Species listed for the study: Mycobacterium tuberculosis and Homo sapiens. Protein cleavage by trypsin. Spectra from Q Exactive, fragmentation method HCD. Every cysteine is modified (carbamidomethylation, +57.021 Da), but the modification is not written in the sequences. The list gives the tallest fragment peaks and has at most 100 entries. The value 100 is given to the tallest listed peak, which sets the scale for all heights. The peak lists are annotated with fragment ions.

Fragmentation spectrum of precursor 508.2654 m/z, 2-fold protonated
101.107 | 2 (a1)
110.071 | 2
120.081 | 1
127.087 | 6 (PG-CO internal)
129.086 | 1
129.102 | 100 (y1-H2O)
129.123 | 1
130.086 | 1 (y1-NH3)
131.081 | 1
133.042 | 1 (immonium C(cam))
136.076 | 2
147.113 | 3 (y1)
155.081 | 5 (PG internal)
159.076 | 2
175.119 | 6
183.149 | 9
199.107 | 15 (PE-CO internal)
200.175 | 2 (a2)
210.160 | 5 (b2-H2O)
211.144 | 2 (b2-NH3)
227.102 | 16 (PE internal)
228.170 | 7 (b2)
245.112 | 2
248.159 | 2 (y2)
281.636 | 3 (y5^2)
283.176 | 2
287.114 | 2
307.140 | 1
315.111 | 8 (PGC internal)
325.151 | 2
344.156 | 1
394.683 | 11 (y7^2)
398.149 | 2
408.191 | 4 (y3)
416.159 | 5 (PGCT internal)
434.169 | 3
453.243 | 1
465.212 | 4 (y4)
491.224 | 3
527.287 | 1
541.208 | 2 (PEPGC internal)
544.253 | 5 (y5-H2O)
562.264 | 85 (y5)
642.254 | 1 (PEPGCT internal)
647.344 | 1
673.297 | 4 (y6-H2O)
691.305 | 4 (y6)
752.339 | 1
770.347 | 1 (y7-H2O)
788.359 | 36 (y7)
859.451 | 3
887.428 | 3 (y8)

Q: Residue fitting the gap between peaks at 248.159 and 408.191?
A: That is a gap of 160.032, so it matches cysteine (C) with carbamidomethylation (residue mass 160.031).

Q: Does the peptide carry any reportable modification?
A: No.

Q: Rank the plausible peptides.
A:
1. KVPEPGCTK (prob. 99%)